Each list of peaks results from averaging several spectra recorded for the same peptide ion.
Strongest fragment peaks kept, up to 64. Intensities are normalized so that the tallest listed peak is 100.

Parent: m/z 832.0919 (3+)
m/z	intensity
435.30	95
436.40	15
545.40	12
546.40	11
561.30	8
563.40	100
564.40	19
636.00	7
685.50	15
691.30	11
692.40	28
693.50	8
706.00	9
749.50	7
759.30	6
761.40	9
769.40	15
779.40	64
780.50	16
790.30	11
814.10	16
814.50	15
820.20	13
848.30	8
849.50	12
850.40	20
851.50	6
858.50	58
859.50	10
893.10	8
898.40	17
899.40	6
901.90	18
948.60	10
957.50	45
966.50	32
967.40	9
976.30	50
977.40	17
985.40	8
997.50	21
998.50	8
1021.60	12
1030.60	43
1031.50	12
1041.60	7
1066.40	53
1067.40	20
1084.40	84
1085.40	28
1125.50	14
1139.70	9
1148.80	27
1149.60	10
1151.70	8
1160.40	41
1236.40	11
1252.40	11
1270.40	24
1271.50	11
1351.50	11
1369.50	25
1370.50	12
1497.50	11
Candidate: VVTLDQIESVWVQFASEQPYR
Match confidence: 99%
Mods: none | Molecular formula: C114H172N28O35 | Theoretical neutral mass: 2493.2540 Da
Ion assignments:
435.30	95	y3
436.40	15	y3 isotope
545.40	12	?
546.40	11	?
561.30	8	?
563.40	100	y4
564.40	19	y4 isotope
636.00	7	b11²⁺
685.50	15	b12²⁺
691.30	11	?
692.40	28	y5
693.50	8	y5 isotope
706.00	9	y11²⁺
749.50	7	b13²⁺
759.30	6	?
761.40	9	y6-H2O
769.40	15	b7
779.40	64	y6
780.50	16	y6 isotope
790.30	11	?
814.10	16	b14-H2O²⁺
814.50	15	?
820.20	13	?
848.30	8	?
849.50	12	b15-H2O²⁺
850.40	20	y7
851.50	6	y7 isotope
858.50	58	b15²⁺
859.50	10	?
893.10	8	b16-H2O²⁺
898.40	17	b8
899.40	6	b8 isotope
901.90	18	b16²⁺
948.60	10	?
957.50	45	b17-H2O²⁺ or a9
966.50	32	b17²⁺
967.40	9	?
976.30	50	?
977.40	17	?
985.40	8	b9
997.50	21	y8
998.50	8	y8 isotope
1021.60	12	b18-H2O²⁺
1030.60	43	b18²⁺
1031.50	12	?
1041.60	7	y17²⁺
1066.40	53	?
1067.40	20	?
1084.40	84	b10
1085.40	28	b10 isotope
1125.50	14	y9
1139.70	9	y19-H2O²⁺
1148.80	27	y19²⁺
1149.60	10	?
1151.70	8	b20-H2O²⁺
1160.40	41	b20²⁺
1236.40	11	?
1252.40	11	?
1270.40	24	?
1271.50	11	?
1351.50	11	?
1369.50	25	?
1370.50	12	?
1497.50	11	?

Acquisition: Sample from Gallus gallus. The peptide ions were fragmented by CID. Fragment masses are of low resolution, good to about 0.5 m/z.